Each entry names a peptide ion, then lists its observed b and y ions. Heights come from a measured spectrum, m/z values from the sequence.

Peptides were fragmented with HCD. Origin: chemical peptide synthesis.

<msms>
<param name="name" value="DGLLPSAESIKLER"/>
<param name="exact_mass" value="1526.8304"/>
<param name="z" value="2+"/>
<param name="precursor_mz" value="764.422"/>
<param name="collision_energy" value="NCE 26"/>
<mzs>1129.621 565.314 286.140 621.856 399.224 706.909 1032.568 874.499 1242.705 745.457 945.536 175.119 417.246 545.341 556.303 678.398 473.272 496.277 516.788 658.425 1111.599</mzs>
<intensities>100 91 58 23 11 8 6 5 4 3 3 2 2 2 2 2 1 1 1 1 1</intensities>
<ion>"y10" "y10 2+" "b3" "y11 2+" "b4" "y13 2+" "y9" "y7" "y11" "y6" "y8" "y1" "y3" "y4" "b11 2+" "y12 2+" "y8 2+" "b5" "y9 2+" "y5" "b11"</ion>
</msms>

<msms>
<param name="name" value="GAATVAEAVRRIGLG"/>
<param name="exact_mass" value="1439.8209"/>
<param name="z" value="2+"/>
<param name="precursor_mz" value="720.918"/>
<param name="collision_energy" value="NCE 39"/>
<mzs>301.151 200.103 421.272 129.066 692.407 515.330 1041.616 621.370 541.807 570.846 1140.685 400.219 626.860 656.888 189.123 521.312 841.537 683.402 970.579 1241.732 485.793</mzs>
<intensities>100 96 64 61 38 36 32 23 21 20 18 16 16 16 14 14 14 11 11 11 9</intensities>
<ion>"b4" "b3" "y8 2+" "b2" "y14 2+" "y5" "y10" "y12 2+" "b11 2+" "y11 2+" "y11" "b5" "b13 2+" "y13 2+" "y2" "y10 2+" "y8" "b14 2+" "y9" "y12" "y9 2+"</ion>
</msms>

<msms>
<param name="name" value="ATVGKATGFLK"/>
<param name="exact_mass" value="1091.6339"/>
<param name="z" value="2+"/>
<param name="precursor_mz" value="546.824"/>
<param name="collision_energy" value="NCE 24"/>
<mzs>460.782 821.488 636.372 147.113 920.556 946.536 173.092 411.248 511.306 833.452</mzs>
<intensities>100 86 57 43 43 43 29 29 29 14</intensities>
<ion>"y9 2+" "y8" "y6" "y1" "y9" "b10" "b2" "y8 2+" "y10 2+" "b9"</ion>
</msms>

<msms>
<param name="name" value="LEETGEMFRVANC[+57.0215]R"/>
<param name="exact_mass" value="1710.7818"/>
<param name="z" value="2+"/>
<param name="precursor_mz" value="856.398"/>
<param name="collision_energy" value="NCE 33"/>
<mzs>670.814 735.335 243.134 527.258 175.119 520.230 619.298 372.177 620.290 449.193 1377.647 335.150 799.856 1093.498 659.288 1263.604 1537.677 461.737 591.779 922.468 1192.567</mzs>
<intensities>100 82 48 39 33 26 25 18 17 12 12 9 9 9 8 8 8 4 4 4 4</intensities>
<ion>"y11 2+" "y12 2+" "b2" "y8 2+" "y1" "y4" "y5" "b3" "y10 2+" "y3" "b12" "y2" "y13 2+" "b9" "b6" "b11" "b13" "y7 2+" "y9 2+" "y7" "b10"</ion>
</msms>

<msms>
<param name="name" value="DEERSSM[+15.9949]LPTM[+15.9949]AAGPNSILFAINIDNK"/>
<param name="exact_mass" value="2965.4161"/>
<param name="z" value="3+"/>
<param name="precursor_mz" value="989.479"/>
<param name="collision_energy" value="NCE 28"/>
<mzs>964.404 1047.583 934.499 603.310 787.431 1515.817 1451.614 1508.636 716.394 376.183 1458.795 690.792 851.320 261.156 147.113 903.885 729.901 1132.077 1247.699 1160.667 489.267 758.412 1380.577 726.311 581.756 655.274 754.821 960.427 1002.017 1586.854 426.164 245.077 1162.505 1126.022 1309.540</mzs>
<intensities>100 89 66 60 56 40 38 31 30 29 26 21 20 19 18 18 16 15 15 14 13 13 13 12 11 11 11 11 9 9 8 7 7 6 6</intensities>
<ion>"b8" "y9" "y8" "y5" "y7" "y14" "b13" "b14" "y6" "y3" "y13" "b12 2+" "b7" "y2" "y1" "b17 2+" "y13 2+" "y21 2+" "y11" "y10" "y4" "y14 2+" "b12" "b13 2+" "b10 2+" "b11 2+" "b14 2+" "b18 2+" "y19 2+" "y15" "b7 2+" "b2" "b10" "b21 2+" "b11"</ion>
</msms>